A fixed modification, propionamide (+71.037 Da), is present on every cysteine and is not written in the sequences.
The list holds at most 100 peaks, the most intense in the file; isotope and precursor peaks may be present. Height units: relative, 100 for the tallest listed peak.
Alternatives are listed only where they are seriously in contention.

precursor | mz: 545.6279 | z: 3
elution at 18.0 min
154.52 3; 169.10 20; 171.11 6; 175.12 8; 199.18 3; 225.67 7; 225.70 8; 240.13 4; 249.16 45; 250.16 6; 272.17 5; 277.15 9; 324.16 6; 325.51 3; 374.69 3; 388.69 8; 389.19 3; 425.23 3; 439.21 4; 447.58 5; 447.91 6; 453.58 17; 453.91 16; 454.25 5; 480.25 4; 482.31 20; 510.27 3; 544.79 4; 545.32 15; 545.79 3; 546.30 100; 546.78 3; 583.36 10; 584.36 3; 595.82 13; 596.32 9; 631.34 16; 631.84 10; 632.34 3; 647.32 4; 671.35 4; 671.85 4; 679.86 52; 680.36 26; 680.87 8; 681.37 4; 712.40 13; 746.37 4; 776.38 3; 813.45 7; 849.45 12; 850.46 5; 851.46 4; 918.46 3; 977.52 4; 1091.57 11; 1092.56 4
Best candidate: LYPAVNQHETPLPR - 99%
Elemental formula: C74H115N21O21
Precursor mass error: +2.6 ppm
Intensity explained: 63%
Backbone bonds with an ion: 11 of 13
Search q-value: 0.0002
Protein match: Ran-binding protein 10 (Ranbp10, Q6VN19)
Species: Mus musculus
Fragment matches:
m/z 175.12: y1
m/z 272.17: y2
m/z 482.31: y4
m/z 583.36: y5
m/z 712.40: y6
m/z 849.45: y7
m/z 425.23: y7^2
m/z 977.52: y8
m/z 1091.57: y9
m/z 595.82: y10^2
m/z 631.34: y11^2
m/z 679.86: y12^2
m/z 453.58: y12^3
m/z 277.15: b2
m/z 480.25: y8-H2O^2
m/z 671.35: y12-NH3^2
m/z 249.16: a2
m/z 169.10: int(PA)
m/z 171.11: int(AV)
m/z 510.27: int(PAVNQ)
m/z 250.16: a2 M+1
m/z 453.91: y12^3 M+1
m/z 454.25: y12^3 M+2
m/z 584.36: y5 M+1
m/z 596.32: y10^2 M+1
m/z 631.84: y11^2 M+1
m/z 632.34: y11^2 M+2
m/z 671.85: y12-NH3^2 M+1
m/z 680.36: y12^2 M+1
m/z 680.87: y12^2 M+2
m/z 681.37: y12^2 M+3
m/z 1092.56: y9 M+1

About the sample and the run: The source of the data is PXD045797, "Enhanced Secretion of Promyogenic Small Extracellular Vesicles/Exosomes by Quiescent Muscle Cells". Sample source (organism): Mus musculus. Sample conditions: strain: C2C12A2 myoblast subclone; material: small extracellular vesicles (exosomes) from culture supernatant; extract: ultracentrifugation exosome pellet, SDS-PAGE in-gel trypsin digest. Enzymatic digestion was performed using trypsin. MS/MS on Orbitrap Exploris 240, fragmentation by HCD.